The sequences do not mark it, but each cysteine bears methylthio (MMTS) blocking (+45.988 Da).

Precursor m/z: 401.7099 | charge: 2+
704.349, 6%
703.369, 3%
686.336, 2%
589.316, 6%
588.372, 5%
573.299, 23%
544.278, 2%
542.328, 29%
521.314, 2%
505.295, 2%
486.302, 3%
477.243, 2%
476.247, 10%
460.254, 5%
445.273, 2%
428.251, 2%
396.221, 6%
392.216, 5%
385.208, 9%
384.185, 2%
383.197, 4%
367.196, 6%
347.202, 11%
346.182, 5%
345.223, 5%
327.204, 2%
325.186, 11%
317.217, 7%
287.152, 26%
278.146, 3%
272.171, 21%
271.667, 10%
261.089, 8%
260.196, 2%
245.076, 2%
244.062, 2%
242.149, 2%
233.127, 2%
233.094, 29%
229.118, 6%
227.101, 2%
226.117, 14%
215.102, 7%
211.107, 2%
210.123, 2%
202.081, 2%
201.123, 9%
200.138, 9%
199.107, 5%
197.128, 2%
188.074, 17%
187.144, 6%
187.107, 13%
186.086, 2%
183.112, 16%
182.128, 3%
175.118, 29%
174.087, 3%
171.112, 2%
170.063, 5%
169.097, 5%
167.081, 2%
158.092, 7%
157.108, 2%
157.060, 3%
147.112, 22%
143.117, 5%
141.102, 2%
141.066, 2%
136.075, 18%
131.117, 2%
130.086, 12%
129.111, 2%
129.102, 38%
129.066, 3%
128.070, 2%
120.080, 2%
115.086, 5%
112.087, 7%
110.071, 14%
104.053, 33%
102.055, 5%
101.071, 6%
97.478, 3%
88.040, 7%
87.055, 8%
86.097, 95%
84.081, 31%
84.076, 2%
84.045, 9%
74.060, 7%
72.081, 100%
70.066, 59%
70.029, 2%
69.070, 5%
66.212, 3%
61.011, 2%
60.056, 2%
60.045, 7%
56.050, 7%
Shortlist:
#1 MEPQVAK	85%
#2 something unlisted	15%
PTMs: none; Formula: C34H59N9O11S; Mass error: -0.3 ppm; Intensity explained: 44%; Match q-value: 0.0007; Organism: Saccharomyces cerevisiae; Order not fixed by the main ion series: M1-E2, V5-A6
What each peak is: 72.08 = imm. V | 70.07 = imm. P | 129.10 = y1-H2O | 104.05 = imm. M | 84.08 = imm. K-NH3 | 542.33 = y5 | 233.09 = a2 | 147.11 = y1 | 130.09 = y1-NH3 | 325.19 = internal PQV | 271.67 = y5++ | 201.12 = y2-NH3 | 200.14 = y2-H2O | 84.05 = imm. E-H2O | 261.09 = b2 | 317.22 = y3 | 101.07 = imm. Q | 396.22 = internal PQVA | 102.06 = imm. E | 428.25 = y4-NH3 | 445.27 = y4

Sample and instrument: The sample was prepared from Saccharomyces cerevisiae. The sample: material: whole cell lysate, affinity pulldown eluate; medium: YPD; time: mid-exponential phase. The peptides come from proteins digested with trypsin. MS instrument: Q Exactive.